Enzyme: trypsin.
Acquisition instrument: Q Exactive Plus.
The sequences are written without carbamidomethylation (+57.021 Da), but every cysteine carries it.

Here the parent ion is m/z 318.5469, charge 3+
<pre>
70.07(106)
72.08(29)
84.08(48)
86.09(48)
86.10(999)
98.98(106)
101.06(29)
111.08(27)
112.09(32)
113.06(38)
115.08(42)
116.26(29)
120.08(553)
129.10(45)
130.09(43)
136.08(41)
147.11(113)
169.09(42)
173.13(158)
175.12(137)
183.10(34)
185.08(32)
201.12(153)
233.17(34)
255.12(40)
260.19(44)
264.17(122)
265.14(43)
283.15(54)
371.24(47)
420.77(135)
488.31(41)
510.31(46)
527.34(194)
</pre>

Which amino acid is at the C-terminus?
Arginine, R.

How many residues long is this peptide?
8 residues in total.

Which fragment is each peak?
{"imm P": 70.07, "imm V": 72.08, "imm L/I": 86.10, "imm R-NH3": 112.09, "a(2)": 173.13, "y(1)": 175.12, "b(2)": 201.12, "y(4) 2+": 264.17, "y(7) 2+": 420.77, "y(4)-NH3": 510.31, "y(4)": 527.34}

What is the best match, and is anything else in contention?
LSLIPVRR
Certainty: 0.95

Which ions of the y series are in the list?
y1, y4 and y7.

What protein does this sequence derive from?
Small ribosomal subunit protein uS5 (PBANKA_1310800, A0A509APS9), residues 145 to 152.

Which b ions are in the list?
b2.

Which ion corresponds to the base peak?
Assignment for m/z 86.10: imm L/I, i.e. the immonium ion of leucine or isoleucine.